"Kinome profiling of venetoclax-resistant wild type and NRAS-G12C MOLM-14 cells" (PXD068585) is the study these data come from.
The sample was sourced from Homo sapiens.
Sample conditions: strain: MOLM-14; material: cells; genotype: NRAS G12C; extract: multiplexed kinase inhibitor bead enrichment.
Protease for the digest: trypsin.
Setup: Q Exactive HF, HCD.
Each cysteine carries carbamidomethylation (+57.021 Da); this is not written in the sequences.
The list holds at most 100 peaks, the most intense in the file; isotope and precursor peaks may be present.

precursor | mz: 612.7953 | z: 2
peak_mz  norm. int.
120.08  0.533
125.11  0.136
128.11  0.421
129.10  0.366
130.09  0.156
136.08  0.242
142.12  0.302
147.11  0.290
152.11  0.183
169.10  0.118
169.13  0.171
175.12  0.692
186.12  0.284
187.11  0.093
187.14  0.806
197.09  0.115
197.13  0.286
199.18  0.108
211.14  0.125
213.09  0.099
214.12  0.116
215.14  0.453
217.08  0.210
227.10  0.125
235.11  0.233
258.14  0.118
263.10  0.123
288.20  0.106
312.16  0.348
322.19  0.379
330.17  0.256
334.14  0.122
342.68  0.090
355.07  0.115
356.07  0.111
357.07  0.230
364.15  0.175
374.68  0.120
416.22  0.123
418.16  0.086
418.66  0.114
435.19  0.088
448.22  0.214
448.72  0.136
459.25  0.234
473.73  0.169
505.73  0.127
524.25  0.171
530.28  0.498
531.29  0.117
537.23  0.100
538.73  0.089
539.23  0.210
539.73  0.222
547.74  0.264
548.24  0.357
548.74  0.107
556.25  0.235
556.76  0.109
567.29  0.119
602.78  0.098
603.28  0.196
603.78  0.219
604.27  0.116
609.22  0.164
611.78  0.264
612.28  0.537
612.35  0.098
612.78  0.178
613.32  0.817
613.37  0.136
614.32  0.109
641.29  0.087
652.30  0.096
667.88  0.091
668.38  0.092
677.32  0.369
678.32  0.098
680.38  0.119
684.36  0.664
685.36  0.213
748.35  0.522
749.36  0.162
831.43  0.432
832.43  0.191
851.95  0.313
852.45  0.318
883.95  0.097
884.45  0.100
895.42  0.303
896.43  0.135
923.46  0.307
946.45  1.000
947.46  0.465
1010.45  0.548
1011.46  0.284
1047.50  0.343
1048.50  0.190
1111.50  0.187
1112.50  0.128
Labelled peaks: 120.08: Imm-F | 175.12: y1 | 187.14: a2 | 197.13: b2-18 | 215.14: b2 | 312.16: b3-18 | 322.19: y2 | 330.17: b3 | 334.14: internal-DFA | 342.68: y6-64^2 | 364.15: internal-TDF | 374.68: y6^2 | 416.22: y7-64^2 | 435.19: internal-TDFA | 448.22: y7^2 | 448.72: y7^2 isotope | 459.25: y3 | 473.73: y8-64^2 | 505.73: y8^2 | 524.25: y9-64^2 | 530.28: y4 | 531.29: y4 isotope | 547.74: y9-17^2 | 548.24: y9-17^2 isotope | 548.74: y9-17^2 2nd isotope | 556.25: y9^2 | 556.76: y9^2 isotope | 613.32: y5-64 | 614.32: y5-64 isotope | 677.32: y5 | 678.32: y5 isotope | 684.36: y6-64 | 685.36: y6-64 isotope | 748.35: y6 | 749.36: y6 isotope | 831.43: y7-64 | 832.43: y7-64 isotope | 895.42: y7 | 896.43: y7 isotope | 946.45: y8-64 | 947.46: y8-64 isotope | 1010.45: y8 | 1011.46: y8 isotope | 1047.50: y9-64 | 1048.50: y9-64 isotope | 1111.50: y9 | 1112.50: y9 isotope
Sequence: LTDFAM[+15.9949]AHFR
Reliability: 99%
Modifications: oxidation on M6
Monoisotopic mass: 1223.5757 Da
Intensity explained: 61%
Bond coverage: 9 of 9
Protein's organism: Homo sapiens
Order not shown by the fragments: none